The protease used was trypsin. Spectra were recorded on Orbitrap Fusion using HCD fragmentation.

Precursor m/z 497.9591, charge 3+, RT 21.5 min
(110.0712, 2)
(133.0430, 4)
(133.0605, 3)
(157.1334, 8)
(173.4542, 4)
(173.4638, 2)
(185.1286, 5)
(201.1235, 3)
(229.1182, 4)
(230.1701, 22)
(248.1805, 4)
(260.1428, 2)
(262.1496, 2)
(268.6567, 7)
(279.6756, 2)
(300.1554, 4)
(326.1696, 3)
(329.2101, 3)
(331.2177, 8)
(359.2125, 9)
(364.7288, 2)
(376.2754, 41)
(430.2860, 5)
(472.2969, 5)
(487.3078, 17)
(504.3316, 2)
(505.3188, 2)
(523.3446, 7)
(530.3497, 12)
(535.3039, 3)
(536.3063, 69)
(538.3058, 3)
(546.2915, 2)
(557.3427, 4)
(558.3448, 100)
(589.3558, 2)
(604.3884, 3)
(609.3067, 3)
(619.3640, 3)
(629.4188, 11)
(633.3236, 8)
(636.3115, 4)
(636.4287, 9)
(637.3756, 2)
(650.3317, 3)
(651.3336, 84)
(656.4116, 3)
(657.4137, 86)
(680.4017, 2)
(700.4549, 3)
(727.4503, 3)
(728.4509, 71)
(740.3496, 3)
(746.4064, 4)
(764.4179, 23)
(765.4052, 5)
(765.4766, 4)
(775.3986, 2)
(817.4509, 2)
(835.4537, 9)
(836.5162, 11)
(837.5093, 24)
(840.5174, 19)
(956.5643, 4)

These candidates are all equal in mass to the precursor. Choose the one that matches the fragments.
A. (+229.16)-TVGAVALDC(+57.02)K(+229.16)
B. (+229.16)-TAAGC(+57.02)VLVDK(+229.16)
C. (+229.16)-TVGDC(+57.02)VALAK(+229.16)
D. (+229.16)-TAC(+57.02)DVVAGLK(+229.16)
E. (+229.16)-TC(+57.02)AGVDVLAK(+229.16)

Candidate A.

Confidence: confident
Peaks accounted for:
Imm-C(cam)	133.0430
int(AL-CO)	157.1334
int(AL)	185.1286
int(LD-CO)	201.1235
int(LD)	229.1182
tag ion	230.1701
y2-NH3^2+	260.1428
y2^2+	268.6567
int(ALD)	300.1554
y3^2+	326.1696
b1	331.2177
y1	376.2754
b2	430.2860
b3	487.3078
a4	530.3497
y2	536.3063
b4	558.3448
a5	629.4188
y3-H2O	633.3236
y3	651.3336
b5	657.4137
a6	700.4549
b6	728.4509
y4-H2O	746.4064
y4	764.4179
y5-H2O	817.4509
y5	835.4537
b8	956.5643